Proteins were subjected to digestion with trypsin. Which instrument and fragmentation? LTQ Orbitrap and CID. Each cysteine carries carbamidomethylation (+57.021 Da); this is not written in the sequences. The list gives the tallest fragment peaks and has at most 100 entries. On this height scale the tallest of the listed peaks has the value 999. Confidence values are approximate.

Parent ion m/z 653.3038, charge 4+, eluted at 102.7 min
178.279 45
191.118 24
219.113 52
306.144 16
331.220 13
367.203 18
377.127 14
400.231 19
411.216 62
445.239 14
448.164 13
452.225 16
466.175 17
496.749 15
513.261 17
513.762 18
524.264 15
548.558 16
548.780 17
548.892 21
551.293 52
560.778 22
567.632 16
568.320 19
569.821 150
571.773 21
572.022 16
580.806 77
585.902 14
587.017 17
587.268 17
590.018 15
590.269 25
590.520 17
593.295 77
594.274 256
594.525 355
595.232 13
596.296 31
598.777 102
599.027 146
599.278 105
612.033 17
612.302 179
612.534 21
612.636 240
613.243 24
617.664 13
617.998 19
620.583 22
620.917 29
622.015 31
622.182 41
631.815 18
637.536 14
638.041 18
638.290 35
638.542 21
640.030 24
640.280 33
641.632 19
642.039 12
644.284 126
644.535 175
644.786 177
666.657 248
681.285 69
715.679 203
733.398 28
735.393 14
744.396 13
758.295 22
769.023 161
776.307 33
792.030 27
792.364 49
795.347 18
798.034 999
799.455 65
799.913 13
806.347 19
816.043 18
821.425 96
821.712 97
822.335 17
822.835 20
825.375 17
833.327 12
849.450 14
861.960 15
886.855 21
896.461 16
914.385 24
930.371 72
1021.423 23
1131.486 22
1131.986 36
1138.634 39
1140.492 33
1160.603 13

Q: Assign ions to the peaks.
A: 331.220 y2, 496.749 y9++, 560.778 y10++, 596.296 y11++, 631.815 y12++, 593.295 y16+++, 612.302 y17+++, 666.657 y18+++, 715.679 y19+++, 769.023 y20+++, 798.034 y21+++, 598.777 y21++++, 821.712 y22+++, 219.113 b2, 306.144 b3, 466.175 b4, 613.243 b5, 776.307 b6, 833.327 b7, 1140.492 b21++, 448.164 b4-H2O, 595.232 b5-H2O, 758.295 b6-H2O, 1131.486 b21-H2O++, 1131.986 b21-NH3++, 191.118 a2, 599.027 y21++++ 13C, 599.278 y21++++ 13C2, 612.636 y17+++ 13C

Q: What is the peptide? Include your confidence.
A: FASCFYGPFRDAAQSSPAFGDRR
Reliability: 0.99